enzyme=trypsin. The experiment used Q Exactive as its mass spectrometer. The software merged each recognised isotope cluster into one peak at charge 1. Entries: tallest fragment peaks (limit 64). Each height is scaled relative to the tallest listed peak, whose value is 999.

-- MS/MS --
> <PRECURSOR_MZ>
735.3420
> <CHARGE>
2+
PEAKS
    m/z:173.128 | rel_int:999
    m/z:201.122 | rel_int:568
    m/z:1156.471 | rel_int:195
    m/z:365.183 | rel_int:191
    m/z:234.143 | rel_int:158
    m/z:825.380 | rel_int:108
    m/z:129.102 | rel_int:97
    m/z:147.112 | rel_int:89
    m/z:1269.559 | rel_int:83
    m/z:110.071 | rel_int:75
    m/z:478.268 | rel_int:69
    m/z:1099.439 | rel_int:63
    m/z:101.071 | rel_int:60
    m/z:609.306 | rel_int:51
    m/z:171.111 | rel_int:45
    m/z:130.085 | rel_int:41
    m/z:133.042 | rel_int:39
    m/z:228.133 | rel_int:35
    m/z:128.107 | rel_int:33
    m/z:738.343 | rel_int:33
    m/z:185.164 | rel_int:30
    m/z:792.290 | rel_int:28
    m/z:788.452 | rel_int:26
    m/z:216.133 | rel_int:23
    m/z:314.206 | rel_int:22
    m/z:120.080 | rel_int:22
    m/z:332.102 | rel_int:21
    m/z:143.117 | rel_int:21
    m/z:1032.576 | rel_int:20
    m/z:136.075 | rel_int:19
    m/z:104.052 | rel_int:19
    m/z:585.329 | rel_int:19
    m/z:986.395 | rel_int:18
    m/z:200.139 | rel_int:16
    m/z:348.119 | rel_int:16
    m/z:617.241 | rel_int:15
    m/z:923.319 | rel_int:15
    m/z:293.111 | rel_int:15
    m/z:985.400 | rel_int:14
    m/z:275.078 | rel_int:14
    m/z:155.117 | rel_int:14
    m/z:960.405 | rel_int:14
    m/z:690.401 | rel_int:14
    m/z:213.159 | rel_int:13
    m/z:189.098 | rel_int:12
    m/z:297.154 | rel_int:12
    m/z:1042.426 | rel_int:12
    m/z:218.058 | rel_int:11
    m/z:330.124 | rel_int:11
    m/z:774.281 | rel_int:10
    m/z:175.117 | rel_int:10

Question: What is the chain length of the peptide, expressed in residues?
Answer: It contains 14 residues.

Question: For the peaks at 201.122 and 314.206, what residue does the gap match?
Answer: Subtraction gives 113.084, which matches the residue mass of leucine or isoleucine (L/I) (113.084).

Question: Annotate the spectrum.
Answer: {"147.112": "y1", "234.143": "y2", "365.183": "y3", "478.268": "y4", "825.380": "y7", "985.400": "y8", "1042.426": "y9", "1156.471": "y11", "1269.559": "y12", "201.122": "b2", "314.206": "b3", "129.102": "y1-18", "130.085": "y1-17", "216.133": "y2-18", "173.128": "a2", "143.117": "internal-LG-28", "171.111": "internal-LG", "185.164": "internal-VL-28", "213.159": "internal-VL", "218.058": "internal-GC[+57.0215]", "228.133": "internal-LGG", "275.078": "internal-GGC[+57.0215]", "332.102": "internal-GGGC[+57.0215]", "348.119": "internal-AEM[+15.9949]", "104.052": "M immonium", "133.042": "C(cam) immonium", "986.395": "y8 isotope"}

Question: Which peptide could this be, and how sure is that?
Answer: TVLGGGC[+57.0215]AEM[+15.9949]IMSK (99%)

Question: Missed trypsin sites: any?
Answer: No missed sites.

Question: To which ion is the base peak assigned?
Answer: m/z 173.128 corresponds to a2, i.e. the first 2 residues (TV), charge 1+, minus CO.

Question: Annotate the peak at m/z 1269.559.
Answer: That peak, m/z 1269.559, is y12: the last 12 residues (LGGGCAEMIMSK), charge 1+.